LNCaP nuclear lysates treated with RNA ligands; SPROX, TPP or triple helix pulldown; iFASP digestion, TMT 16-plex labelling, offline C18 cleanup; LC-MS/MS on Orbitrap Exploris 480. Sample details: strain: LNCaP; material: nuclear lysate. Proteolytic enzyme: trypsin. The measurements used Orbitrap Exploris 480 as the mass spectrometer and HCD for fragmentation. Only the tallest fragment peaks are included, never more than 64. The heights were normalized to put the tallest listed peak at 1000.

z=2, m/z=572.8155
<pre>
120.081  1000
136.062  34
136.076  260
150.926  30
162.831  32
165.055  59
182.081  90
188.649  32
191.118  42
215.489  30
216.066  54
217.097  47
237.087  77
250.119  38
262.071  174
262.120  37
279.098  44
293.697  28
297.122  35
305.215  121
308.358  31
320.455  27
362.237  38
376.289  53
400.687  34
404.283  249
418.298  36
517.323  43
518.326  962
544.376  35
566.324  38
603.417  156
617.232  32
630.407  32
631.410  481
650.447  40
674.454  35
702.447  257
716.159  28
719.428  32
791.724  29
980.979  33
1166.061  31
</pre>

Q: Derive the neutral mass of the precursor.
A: 1143.616 Da [(m/z − 1.00728) × 2].

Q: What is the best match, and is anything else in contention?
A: {"[+304.2071]-VNIAFNY": "probable"}

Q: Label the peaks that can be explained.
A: {"182.08": "y1", "404.28": "b1", "518.33": "b2", "631.41": "b3", "702.45": "b4", "279.10": "y2-NH3", "376.29": "a1", "603.42": "a3", "674.45": "a4", "262.12": "int FN", "120.08": "immonium F", "136.08": "immonium Y", "305.22": "tag ion"}

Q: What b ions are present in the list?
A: b1, b2, b3 and b4.

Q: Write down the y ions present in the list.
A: y1.